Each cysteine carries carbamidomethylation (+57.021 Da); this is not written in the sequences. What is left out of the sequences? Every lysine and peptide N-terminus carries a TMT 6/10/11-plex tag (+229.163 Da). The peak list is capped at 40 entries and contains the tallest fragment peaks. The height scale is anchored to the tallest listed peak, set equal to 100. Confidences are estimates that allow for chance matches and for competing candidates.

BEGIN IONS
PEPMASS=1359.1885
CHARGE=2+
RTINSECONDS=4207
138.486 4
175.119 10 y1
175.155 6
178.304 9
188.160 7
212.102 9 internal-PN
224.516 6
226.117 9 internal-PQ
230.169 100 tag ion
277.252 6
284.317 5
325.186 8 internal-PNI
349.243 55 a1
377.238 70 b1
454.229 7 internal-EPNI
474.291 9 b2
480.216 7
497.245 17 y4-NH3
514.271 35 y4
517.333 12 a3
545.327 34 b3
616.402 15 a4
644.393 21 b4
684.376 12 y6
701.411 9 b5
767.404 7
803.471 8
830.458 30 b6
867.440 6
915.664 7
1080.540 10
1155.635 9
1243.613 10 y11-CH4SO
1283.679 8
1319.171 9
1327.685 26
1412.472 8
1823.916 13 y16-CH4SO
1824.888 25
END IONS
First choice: FPAVGEPNIQQYAQNM[+15.9949]GLPQNR [very likely, 90%]
Elemental formula: C116[13C]4H186N33[15N]O36S
Precursor mass error: +1.1 ppm
Intensity explained: 74%
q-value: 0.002
Order not fixed by the main ion series: P7-M16, G17-L18, P19-N21

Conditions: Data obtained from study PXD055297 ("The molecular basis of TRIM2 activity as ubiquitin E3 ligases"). Organisms in this study: Homo sapiens and Mus musculus. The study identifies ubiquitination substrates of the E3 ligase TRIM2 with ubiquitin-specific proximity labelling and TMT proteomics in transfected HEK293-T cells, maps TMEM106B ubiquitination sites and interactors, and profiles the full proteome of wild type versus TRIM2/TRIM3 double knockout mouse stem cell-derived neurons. Conditions of this sample: method: TMT isobaric labelling, high pH reversed-phase fractionation, nanoLC-MS/MS DDA; fraction: fraction 3. The protease here was trypsin. Dissociation method: HCD.